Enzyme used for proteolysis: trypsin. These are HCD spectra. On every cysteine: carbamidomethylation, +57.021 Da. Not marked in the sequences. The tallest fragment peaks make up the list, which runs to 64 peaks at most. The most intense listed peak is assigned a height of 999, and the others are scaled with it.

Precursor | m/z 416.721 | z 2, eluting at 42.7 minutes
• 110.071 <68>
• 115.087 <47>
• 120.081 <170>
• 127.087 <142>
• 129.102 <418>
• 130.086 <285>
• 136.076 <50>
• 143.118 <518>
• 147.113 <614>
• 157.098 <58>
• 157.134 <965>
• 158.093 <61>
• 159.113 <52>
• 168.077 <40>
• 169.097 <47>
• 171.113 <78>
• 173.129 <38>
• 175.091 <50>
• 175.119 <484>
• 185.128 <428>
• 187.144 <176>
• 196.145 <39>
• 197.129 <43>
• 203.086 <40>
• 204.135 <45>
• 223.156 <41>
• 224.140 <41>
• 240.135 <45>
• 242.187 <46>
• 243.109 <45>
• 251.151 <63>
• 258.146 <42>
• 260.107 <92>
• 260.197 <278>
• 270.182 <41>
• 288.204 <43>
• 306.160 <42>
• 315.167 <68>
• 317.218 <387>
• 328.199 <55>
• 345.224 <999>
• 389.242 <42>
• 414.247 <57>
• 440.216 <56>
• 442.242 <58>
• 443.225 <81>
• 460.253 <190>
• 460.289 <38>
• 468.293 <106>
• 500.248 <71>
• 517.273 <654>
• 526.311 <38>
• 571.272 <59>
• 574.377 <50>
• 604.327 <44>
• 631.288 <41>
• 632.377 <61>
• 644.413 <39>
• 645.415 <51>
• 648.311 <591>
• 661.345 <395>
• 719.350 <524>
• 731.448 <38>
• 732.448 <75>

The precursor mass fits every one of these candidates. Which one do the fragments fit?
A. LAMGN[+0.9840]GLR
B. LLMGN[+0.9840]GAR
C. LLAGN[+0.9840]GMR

Answer: A

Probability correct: 99%
Ion assignments: 143.118 = int(GL-CO); 157.134 = a2; 158.093 = y1-NH3; 171.113 = int(GL); 175.091 = int(AM-CO); 175.119 = y1; 185.128 = b2; 203.086 = int(AM); 260.107 = int(AMG); 288.204 = y2; 328.199 = y3-NH3; 345.224 = y3; 442.242 = y4-H2O; 443.225 = y4-NH3; 460.253 = y4; 500.248 = y5-NH3; 517.273 = y5; 631.288 = y6-NH3; 648.311 = y6; 719.350 = y7